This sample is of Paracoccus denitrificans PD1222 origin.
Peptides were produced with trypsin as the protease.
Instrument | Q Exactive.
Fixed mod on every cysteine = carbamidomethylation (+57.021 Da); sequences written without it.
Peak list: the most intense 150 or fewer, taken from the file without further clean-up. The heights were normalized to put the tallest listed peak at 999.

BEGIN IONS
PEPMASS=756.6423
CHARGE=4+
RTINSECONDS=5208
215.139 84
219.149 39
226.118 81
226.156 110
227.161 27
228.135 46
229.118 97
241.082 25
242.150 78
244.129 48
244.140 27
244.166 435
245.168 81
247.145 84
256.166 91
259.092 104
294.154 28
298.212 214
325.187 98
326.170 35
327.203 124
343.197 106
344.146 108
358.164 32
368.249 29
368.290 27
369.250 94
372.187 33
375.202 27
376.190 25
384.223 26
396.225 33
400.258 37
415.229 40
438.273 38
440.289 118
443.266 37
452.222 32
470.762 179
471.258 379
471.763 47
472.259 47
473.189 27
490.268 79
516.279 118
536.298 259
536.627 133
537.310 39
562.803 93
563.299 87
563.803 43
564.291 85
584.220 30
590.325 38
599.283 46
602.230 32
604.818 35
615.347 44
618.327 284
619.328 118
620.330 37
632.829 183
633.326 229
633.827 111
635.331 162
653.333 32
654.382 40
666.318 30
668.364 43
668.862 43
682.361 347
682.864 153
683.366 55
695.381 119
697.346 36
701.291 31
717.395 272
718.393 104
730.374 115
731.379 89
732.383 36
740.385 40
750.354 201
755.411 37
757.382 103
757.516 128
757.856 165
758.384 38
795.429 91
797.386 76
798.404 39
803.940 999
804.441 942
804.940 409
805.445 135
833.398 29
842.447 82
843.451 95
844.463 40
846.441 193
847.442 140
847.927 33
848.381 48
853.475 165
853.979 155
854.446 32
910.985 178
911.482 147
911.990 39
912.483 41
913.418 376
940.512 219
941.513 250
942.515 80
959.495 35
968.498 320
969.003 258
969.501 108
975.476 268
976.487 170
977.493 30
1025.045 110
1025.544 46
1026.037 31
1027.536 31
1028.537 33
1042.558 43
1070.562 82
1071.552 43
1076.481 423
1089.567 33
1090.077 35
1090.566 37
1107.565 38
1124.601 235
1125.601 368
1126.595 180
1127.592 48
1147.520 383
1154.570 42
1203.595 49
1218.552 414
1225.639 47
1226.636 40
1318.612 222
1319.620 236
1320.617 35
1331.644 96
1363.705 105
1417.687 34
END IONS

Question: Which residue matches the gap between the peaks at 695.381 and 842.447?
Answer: Here the gap is 147.066, a match for phenylalanine (F) with its residue mass of 147.068.

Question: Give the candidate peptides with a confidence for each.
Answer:
* DKGAVFVEELDDVPSDRPVIFSAHGVPK, confident

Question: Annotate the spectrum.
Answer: 226.118 = b2-18 | 226.156 = y2-18 | 227.161 = y2-18 M+1 | 228.135 = internal GAV | 244.129 = b2 | 244.166 = y2 | 245.168 = y2 M+1 | 294.154 = internal HGV | 344.146 = internal LDD | 358.164 = internal VEE | 372.187 = b4 | 375.202 = internal GAVF | 376.190 = internal FVE | 400.258 = y4 | 471.258 = b5 | 472.259 = b5 M+1 | 473.189 = internal ELDD | 536.298 = y15(3+) | 537.310 = y5 | 618.327 = b6 | 619.328 = b6 M+1 | 620.330 = b6 M+2 | 654.382 = y12(2+) | 695.381 = y7 | 717.395 = b7 | 718.393 = b7 M+1 | 795.429 = y15-17(2+) | 803.940 = y15(2+) | 804.441 = y15(2+) M+1 | 804.940 = y15(2+) M+2 | 805.445 = y15(2+) M+3 | 842.447 = y8 | 846.441 = b8 | 847.442 = b8 M+1 | 853.475 = y16(2+) | 853.979 = y16(2+) M+1 | 910.985 = y17(2+) | 911.482 = y17(2+) M+1 | 911.990 = y17(2+) M+2 | 959.495 = y18-18(2+) | 968.498 = y18(2+) | 969.003 = y18(2+) M+1 | 969.501 = y18(2+) M+2 | 975.476 = b9 | 976.487 = b9 M+1 | 977.493 = b9 M+2 | 1025.045 = y19(2+) | 1025.544 = y19(2+) M+1 | 1026.037 = y19(2+) M+2 | 1070.562 = b10-18 | 1089.567 = y20(2+) | 1090.077 = y20(2+) M+1 | 1203.595 = b11 | 1318.612 = b12 | 1319.620 = b12 M+1 | 1320.617 = b12 M+2 | 1417.687 = b13
Another precursor seems to contribute: GAITLAENTGLTPSPLDVTGNPK/3 at m/z 756.07, with 242.150 = b3 | 343.197 = b4 | 415.229 = y4 | 516.279 = y5 | 615.347 = y6 | 730.374 = y7 | 940.512 = y9 | 1124.601 = y11 | 1225.639 = y12